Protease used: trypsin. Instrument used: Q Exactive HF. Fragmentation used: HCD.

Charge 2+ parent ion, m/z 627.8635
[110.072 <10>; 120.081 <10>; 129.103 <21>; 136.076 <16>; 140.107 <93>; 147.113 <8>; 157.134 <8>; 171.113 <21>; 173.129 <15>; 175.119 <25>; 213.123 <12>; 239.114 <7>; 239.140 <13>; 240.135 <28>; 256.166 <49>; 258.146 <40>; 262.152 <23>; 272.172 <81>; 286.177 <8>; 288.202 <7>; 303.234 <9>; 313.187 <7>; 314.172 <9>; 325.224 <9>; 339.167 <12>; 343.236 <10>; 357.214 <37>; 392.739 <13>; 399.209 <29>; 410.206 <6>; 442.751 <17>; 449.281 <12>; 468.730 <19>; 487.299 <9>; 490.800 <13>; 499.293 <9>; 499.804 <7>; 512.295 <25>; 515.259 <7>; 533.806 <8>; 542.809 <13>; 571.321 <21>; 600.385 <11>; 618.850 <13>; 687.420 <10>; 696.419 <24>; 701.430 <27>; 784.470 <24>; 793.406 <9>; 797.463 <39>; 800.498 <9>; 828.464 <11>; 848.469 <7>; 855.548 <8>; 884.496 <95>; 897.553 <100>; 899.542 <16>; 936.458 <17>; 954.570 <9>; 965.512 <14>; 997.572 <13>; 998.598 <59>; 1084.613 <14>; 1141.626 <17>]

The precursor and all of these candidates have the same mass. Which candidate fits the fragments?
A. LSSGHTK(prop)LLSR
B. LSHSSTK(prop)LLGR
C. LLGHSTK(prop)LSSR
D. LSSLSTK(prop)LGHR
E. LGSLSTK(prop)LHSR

LGSLSTK(prop)LHSR, listed as E. Matched ions (b and y): 4 for A, 5 for B, 4 for C, 3 for D and 16 for E.

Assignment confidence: 0.90
Annotation: 175.12 (y1) | 262.15 (y2) | 399.21 (y3) | 512.30 (y4) | 696.42 (y5) | 797.46 (y6) | 884.50 (y7) | 442.75 (y7++) | 997.57 (y8) | 499.29 (y8++) | 1084.61 (y9) | 542.81 (y9++) | 1141.63 (y10) | 571.32 (y10++) | 171.11 (b2) | 258.15 (b3) | 533.81 (y9-H2O++) | 240.14 (b3-H2O) | 110.07 (imm H)